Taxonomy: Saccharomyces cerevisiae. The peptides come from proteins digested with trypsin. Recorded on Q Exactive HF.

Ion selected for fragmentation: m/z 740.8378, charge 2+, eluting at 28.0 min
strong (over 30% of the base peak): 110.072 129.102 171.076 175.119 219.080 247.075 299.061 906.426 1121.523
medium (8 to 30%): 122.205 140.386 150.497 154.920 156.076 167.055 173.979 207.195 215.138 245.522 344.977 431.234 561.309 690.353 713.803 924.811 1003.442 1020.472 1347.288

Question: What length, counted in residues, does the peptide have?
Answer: Its length is 13 residues.

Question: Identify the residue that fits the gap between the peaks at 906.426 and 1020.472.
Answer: That is a gap of 114.046, so it matches asparagine (N) (residue mass 114.043).

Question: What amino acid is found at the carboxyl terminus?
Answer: Arginine (R)

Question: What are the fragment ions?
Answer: 175.119 (y1 +R), 561.309 (y5), 690.353 (y6 +E), 906.426 (y8 +SE), 1020.472 (y9 +N), 1121.523 (y10 +T), 247.075 (b2 +DM), 1003.442 (y9-17), 219.080 (a2), 215.138 (int. LT)

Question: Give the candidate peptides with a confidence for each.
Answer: DMLTNSEEGSNKR, 99%

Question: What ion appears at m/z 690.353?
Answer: m/z 690.353 is assigned as y6, that is, the last 6 residues (EGSNKR), charge 1+.